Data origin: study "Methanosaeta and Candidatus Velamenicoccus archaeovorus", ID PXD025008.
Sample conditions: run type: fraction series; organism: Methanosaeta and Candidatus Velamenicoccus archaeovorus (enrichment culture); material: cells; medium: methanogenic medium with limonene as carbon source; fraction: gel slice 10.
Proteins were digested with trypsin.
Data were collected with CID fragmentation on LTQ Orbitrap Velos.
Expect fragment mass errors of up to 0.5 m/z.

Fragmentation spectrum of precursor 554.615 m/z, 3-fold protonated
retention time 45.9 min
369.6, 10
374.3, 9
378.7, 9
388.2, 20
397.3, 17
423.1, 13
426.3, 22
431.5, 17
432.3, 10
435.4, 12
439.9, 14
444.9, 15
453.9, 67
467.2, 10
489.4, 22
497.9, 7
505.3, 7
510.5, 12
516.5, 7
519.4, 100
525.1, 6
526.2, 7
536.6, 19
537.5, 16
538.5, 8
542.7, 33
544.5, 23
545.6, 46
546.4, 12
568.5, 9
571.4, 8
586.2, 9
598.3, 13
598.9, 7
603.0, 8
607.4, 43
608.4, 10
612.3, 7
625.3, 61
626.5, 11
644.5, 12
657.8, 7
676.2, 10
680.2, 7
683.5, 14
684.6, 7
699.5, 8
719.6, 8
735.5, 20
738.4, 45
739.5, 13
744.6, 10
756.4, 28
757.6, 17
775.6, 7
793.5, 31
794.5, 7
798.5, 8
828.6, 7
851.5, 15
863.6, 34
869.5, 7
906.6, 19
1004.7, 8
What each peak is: b10++ = 519.4, b9++ = 453.9, y5 = 625.3, b8 = 793.5, y6 = 756.4, b14-H2O++ = 735.5, b9 = 906.6, y6 M+1 = 757.6, b8++ = 397.3, b9-H2O++ = 444.9, b12++ = 598.3, y7++ = 435.4, b10-H2O++ = 510.5, y5 M+1 = 626.5, y3 = 467.2, b14++ = 744.6, y4 = 568.5, y7 = 869.5, b8 M+1 = 794.5, b13++ = 680.2
Top hit: GHVLGETVLMGTYER - 0.99
Modified residues: none
Elemental formula: C72H116N20O23S
Theoretical neutral mass: 1660.8243 Da
Explained intensity: 43%
Backbone bonds with an ion: 7 of 14
Order taken from the database: G1-V8